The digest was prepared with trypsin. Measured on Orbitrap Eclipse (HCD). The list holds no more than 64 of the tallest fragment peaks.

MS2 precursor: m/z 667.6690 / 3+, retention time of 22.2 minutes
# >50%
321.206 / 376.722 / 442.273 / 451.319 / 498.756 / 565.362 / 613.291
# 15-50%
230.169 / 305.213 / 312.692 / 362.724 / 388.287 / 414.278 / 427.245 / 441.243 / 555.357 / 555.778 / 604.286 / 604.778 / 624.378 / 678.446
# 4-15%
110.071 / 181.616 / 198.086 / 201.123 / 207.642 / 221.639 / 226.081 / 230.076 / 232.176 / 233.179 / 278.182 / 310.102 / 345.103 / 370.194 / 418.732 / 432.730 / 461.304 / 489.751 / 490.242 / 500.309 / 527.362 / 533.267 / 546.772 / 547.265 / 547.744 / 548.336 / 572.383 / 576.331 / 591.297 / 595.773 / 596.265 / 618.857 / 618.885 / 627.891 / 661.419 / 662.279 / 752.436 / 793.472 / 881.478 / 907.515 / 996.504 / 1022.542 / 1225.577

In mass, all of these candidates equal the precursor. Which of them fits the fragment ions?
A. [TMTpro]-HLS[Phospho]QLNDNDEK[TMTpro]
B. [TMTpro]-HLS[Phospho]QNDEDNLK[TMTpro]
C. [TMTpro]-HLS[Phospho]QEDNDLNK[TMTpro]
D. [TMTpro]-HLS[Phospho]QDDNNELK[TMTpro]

C = [TMTpro]-HLS[Phospho]QEDNDLNK[TMTpro].

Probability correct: 0.99
Peak assignments: 110.071: imm. H, 221.639: b1^2+, 230.076: int. DN, 278.182: b2^2+, 305.213: cleaved tag, 312.692: b3-H3PO4^2+, 345.103: int. DND, 376.722: b4-H3PO4^2+, 414.278: a1, 441.243: b5-H3PO4^2+, 442.273: b1, 451.319: y1, 498.756: b6-H3PO4^2+, 527.362: a2, 547.744: b6^2+, 548.336: y2-NH3, 555.357: b2, 555.778: b7-H3PO4^2+, 565.362: y2, 613.291: b8-H3PO4^2+, 624.378: b3-H3PO4, 661.419: y3-NH3, 662.279: b8^2+, 678.446: y3, 752.436: b4-H3PO4, 793.472: y4, 881.478: b5-H3PO4, 907.515: y5, 996.504: b6-H3PO4, 1022.542: y6, 1225.577: b8-H3PO4